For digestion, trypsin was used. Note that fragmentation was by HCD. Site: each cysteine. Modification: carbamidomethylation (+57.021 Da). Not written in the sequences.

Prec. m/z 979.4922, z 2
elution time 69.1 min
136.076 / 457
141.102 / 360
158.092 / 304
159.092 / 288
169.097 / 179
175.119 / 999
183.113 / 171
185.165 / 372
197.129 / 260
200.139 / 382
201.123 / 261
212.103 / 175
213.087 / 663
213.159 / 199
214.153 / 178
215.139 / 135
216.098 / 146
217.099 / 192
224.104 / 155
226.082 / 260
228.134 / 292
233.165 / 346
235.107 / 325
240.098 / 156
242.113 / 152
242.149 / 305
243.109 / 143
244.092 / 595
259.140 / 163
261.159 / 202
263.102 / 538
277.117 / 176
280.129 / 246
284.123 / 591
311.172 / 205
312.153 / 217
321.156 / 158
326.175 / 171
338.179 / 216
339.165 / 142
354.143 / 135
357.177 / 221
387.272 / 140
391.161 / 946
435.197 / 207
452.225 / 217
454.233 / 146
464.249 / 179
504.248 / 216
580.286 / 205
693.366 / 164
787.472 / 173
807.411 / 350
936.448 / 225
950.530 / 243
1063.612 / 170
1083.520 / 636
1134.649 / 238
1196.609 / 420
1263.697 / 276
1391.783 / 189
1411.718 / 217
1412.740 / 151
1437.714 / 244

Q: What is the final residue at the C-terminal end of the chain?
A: R, that is, arginine.

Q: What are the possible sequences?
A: FDQRSKIFENLQNYR (0.90)

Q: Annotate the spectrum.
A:
136.076  imm(Y)
158.092  y1-NH3
175.119  y1
235.107  a2
263.102  b2
321.156  y2-NH3
338.179  y2
339.165  internal ENL-H2O
357.177  internal ENL
391.161  b3
435.197  y3-NH3
452.225  y3
504.248  internal IFEN
580.286  y4
693.366  y5
807.411  y6
936.448  y7
1083.520  y8
1196.609  y9
1411.718  y11

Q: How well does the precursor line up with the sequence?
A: Against the calculated m/z of 979.4976, the error is -5.5 ppm.

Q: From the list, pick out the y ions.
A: y1, y2, y3, y4, y5, y6, y7, y8, y9 and y11.

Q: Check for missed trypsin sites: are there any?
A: The chain stayed uncut after R4 and K6, which makes 2.